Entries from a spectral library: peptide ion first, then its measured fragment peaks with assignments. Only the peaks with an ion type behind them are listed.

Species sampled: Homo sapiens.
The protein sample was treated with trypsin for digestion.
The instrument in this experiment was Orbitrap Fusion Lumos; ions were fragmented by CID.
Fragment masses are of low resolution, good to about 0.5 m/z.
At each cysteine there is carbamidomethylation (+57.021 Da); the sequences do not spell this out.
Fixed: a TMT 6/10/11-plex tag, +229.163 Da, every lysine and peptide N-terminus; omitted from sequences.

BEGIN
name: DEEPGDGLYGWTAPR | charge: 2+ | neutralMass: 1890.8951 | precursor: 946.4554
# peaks
1620.70;48 (b13+)
1549.55;60 (b12+)
1547.68;96 (y14+)
1529.64;32 (y14-H2O+)
1448.58;46 (b11+)
1418.66;129 (y13+)
1400.68;30 (y13-H2O+)
1290.54;81 (y12+ isotope)
1289.61;687 (y12+)
1262.56;44 (b10+)
1205.50;78 (b9+)
1192.49;34 (y11+)
1042.45;50 (b8+)
1021.52;110 (y9+ isotope)
1020.51;999 (y9+)
937.53;105 (parent-H2O++)
872.40;863 (b6+)
850.44;50 (y7+)
687.29;53 (y6+)
603.27;397 (b3+)
575.22;124 (a3+)
474.20;153 (b2+)
446.21;83 (a2+)
345.19;101 (b1+)
END
Probability: 99%

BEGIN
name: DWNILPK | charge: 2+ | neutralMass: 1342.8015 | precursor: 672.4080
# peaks
999.59;174 (y6+)
872.41;65 (b5+ isotope)
871.48;793 (b5+)
813.49;122 (y5+)
758.37;470 (b4+)
730.41;128 (a4+)
699.45;148 (y4+)
663.63;291 (parent-H2O++)
645.29;290 (b3+)
628.37;72 (b3-NH3+)
617.21;66 (a3+)
586.42;308 (y3+)
531.22;107 (b2+)
473.37;999 (y2+)
376.27;306 (y1+)
345.22;182 (b1+)
END
Probability: 99%

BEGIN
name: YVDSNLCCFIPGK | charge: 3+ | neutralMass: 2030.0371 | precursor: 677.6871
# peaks
1502.61;17 (b10+ isotope)
1501.53;28 (b10+)
1388.58;25 (b9+)
1241.47;11 (b8+)
1081.54;16 (b7+)
921.44;17 (b6+)
751.47;999 (b10++)
694.85;251 (b9++)
643.39;28 (y4+)
621.26;38 (b8++)
531.27;80 (y3+ isotope)
530.29;758 (y3+)
433.24;28 (y2+)
376.26;24 (y1+)
265.67;56 (y3++)
END
Probability: 99%

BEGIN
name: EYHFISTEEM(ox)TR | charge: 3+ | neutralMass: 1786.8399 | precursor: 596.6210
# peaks
1129.44;47 (y9+)
983.46;53 (y8+ isotope)
982.46;285 (y8+)
870.29;129 (y7+ isotope)
869.36;867 (y7+)
851.35;55 (y7-H2O+)
783.31;30 (y6+ isotope)
782.34;219 (y6+)
756.94;33 (b10++)
715.46;63 (y11++)
683.43;57 (b9++)
681.29;138 (y5+)
660.33;50 (b3+ isotope)
659.36;579 (b3+)
618.96;78 (b8++)
609.88;58 (b8-H2O++)
565.14;60 (y9++)
552.30;129 (y4+)
545.37;73 (b7-H2O++)
522.27;114 (b2+)
503.84;207 (b6++)
494.80;204 (b6-H2O++)
460.30;537 (b5++)
403.79;999 (b4++)
359.27;66 (b1+)
330.25;585 (b3++)
END
Probability: 99%

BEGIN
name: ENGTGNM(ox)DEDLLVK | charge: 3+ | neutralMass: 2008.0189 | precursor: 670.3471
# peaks
1421.50;19 (b11+)
1308.46;55 (b10+)
817.51;637 (b13++)
816.70;31 (y5+)
808.54;23 (b13-H2O++)
767.94;999 (b12++)
759.00;68 (b12-H2O++)
711.39;554 (b11++)
702.46;84 (b11-H2O++)
661.44;25 (y9++)
654.80;174 (b10++)
645.96;90 (b10-H2O++)
597.20;33 (b9++)
589.39;25 (y3+ isotope)
588.46;183 (y3+)
476.36;61 (y2+ isotope)
475.36;613 (y2+)
473.32;19 (b2+)
377.22;29 (y1+ isotope)
376.24;382 (y1+)
END
Probability: 99%

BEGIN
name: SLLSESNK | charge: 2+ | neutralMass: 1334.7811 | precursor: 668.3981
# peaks
1019.55;303 (y7+)
960.44;181 (b7+)
906.50;530 (y6+)
846.40;144 (b6+)
793.39;904 (y5+)
759.44;325 (b5+)
706.45;237 (y4+)
659.47;999 (parent-H2O++)
630.38;259 (b4+)
577.36;588 (y3+)
543.34;622 (b3+)
490.30;138 (y2+)
430.20;466 (b2+)
402.15;163 (a2+)
376.24;294 (y1+)
317.16;243 (b1+)
END
Probability: 99%